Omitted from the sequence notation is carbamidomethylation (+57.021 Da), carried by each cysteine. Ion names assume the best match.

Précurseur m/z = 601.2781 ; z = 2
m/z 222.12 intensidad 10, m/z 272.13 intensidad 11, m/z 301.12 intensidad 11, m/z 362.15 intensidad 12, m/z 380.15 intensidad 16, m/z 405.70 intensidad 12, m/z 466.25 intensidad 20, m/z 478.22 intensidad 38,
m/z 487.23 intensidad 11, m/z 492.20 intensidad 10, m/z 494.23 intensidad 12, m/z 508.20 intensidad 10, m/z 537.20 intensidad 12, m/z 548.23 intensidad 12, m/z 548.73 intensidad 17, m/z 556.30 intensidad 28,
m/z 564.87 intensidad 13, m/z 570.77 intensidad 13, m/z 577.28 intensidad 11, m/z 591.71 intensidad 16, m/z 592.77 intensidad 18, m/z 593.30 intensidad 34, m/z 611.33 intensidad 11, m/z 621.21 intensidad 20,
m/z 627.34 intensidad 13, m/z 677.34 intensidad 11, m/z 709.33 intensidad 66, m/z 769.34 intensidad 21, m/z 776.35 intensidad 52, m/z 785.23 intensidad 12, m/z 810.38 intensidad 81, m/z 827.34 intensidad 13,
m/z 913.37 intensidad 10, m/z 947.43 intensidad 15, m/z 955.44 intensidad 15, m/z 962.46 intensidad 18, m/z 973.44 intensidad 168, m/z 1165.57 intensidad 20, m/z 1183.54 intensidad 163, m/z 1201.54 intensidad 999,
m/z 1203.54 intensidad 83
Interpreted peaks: y7 2+ (405.70), y4 (466.25), y8-H2O 2+ (478.22), y8 2+ (487.23), int YTDQ (508.20), y5-NH3 (577.28), parent-NH3 2+ (592.77), y6 (709.33), y7 (810.38), b8-NH3 (913.37), y8-H2O (955.44), y8 (973.44)
Leading candidate: EVYTDQHGPR (confidence 90%)
Backbone bonds with an ion: 4 of 9
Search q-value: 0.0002
From protein: Uncharacterized protein (PDIGIT_LOCUS10659, A0A9W4UJW8)
Residues: 294-303
Protein's organism: Periconia digitata
Residues whose order the peaks leave open: E1-V2, D5-Q6, H7-R10

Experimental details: The material is from Periconia digitata. Experimental condition: strain: Y3 (CNCM I-4278); material: mycelium. The protease here was trypsin. Instrument = timsTOF Pro.